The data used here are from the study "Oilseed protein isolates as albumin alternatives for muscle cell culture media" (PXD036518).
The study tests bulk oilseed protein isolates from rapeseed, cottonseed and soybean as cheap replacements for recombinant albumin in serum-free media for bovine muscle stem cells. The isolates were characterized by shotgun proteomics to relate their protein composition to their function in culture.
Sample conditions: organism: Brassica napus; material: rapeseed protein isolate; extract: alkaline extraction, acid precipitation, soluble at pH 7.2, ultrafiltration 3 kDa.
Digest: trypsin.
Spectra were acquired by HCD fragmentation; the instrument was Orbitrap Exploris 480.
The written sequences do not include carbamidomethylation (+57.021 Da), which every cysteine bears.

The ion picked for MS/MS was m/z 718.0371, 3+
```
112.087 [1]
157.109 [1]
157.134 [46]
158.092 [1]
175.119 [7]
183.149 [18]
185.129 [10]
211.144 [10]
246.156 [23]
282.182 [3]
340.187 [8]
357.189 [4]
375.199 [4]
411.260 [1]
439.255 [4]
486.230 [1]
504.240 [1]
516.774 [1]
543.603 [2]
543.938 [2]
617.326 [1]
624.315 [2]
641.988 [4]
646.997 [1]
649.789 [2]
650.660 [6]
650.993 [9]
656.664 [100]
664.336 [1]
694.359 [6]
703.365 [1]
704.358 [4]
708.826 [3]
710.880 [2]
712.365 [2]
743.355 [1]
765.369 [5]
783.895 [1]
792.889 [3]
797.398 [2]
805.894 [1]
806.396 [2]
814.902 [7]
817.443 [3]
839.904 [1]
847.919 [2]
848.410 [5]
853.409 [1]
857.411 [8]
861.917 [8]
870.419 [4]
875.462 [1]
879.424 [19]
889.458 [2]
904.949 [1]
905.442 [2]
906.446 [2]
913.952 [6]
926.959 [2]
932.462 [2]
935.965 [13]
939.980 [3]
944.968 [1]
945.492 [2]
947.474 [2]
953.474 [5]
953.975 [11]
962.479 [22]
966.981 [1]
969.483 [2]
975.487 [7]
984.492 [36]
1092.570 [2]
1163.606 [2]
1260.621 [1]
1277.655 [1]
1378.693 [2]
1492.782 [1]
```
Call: not identified